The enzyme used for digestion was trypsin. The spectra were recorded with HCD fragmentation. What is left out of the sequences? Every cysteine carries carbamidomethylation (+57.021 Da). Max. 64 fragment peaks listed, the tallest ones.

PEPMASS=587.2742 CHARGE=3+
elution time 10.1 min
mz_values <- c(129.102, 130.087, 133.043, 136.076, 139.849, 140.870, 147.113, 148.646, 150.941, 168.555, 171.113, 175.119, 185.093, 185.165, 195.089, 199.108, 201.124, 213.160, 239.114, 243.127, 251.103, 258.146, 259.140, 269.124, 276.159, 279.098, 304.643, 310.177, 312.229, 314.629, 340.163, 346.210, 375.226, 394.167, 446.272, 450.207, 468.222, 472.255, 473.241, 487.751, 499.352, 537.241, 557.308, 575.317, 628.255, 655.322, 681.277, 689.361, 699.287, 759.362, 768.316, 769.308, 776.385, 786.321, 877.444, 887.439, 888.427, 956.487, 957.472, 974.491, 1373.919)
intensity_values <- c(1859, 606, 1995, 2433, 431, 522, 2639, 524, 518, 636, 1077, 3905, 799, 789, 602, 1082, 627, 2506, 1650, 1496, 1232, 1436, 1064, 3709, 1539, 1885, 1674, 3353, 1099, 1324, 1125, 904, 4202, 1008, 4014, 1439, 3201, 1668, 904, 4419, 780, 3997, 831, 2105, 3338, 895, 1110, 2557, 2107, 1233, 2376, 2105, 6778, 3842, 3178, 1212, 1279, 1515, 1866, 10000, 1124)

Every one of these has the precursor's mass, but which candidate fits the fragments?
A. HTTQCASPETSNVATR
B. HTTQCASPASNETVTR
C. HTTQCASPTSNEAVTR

C, i.e. HTTQCASPTSNEAVTR.

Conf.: 99%
Matched peaks: 175.119 = y1+, 446.272 = y4+, 575.317 = y5+, 689.361 = y6+, 776.385 = y7+, 877.444 = y8+, 974.491 = y9+, 487.751 = y9++, 239.114 = b2+, 340.163 = b3+, 468.222 = b4+, 628.255 = b5+, 314.629 = b5++, 699.287 = b6+, 786.321 = b7+, 259.140 = y2-NH3+, 557.308 = y5-H2O+, 759.362 = y7-NH3+, 956.487 = y9-H2O+, 957.472 = y9-NH3+, 450.207 = b4-H2O+, 681.277 = b6-H2O+, 768.316 = b7-H2O+, 171.113 = internal-AV, 185.093 = internal-SP, 199.108 = internal-PT, 201.124 = internal-VT, 133.043 = imm. C(cam)